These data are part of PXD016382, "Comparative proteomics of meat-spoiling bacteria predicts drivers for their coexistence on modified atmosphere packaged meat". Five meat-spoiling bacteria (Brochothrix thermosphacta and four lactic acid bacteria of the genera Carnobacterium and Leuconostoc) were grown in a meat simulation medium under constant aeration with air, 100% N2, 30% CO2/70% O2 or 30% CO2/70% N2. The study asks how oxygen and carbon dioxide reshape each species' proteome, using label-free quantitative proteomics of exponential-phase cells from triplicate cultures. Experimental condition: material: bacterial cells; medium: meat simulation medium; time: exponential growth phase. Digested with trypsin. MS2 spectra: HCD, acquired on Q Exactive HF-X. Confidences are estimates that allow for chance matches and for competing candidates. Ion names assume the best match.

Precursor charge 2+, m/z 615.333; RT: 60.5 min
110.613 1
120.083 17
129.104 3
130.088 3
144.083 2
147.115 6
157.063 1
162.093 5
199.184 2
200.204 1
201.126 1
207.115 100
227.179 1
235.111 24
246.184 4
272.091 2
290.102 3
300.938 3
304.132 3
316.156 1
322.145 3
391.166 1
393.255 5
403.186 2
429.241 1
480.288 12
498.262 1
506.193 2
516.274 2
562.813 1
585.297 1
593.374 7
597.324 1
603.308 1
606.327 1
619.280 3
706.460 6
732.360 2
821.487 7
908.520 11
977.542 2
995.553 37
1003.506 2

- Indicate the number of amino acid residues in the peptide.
  A total of 11 residues.

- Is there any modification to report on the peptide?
  None.

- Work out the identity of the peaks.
  y1 +K (147.115) | y2 +V (246.184) | y3 +F (393.255) | y4 +S (480.288) | y5 +L (593.374) | y6 +L (706.460) | y7 +D (821.487) | y8 +S (908.520) | y9 +S (995.553) | b2 +SF (235.111) | b3 +S (322.145) | y1-H2O (129.104) | y1-NH3 (130.088) | y9-H2O (977.542) | y10-H2O^2+ (562.813) | b3-H2O (304.132) | b4-H2O (391.166) | b5-H2O (506.193) | b6-H2O (619.280) | b7-H2O (732.360) | a2 (207.115) | prec-H2O^2+ (606.327) | int LL-CO (199.184) | int LS (201.126) | int LL (227.179) | int SSD-H2O (272.091) | int SSD (290.102) | int SDL (316.156) | int SSDL (403.186) | int SDLL (429.241) | immonium F (120.083)

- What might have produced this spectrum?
  - SFSSDLLSFVK (confidence 99%)

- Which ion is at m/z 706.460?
  m/z 706.460 is y6: the last 6 residues (LLSFVK), charge 1+.

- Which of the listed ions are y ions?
  y1, y2, y3, y4, y5, y6, y7, y8 and y9.

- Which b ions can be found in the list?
  b2 and b3.

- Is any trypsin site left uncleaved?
  No, none.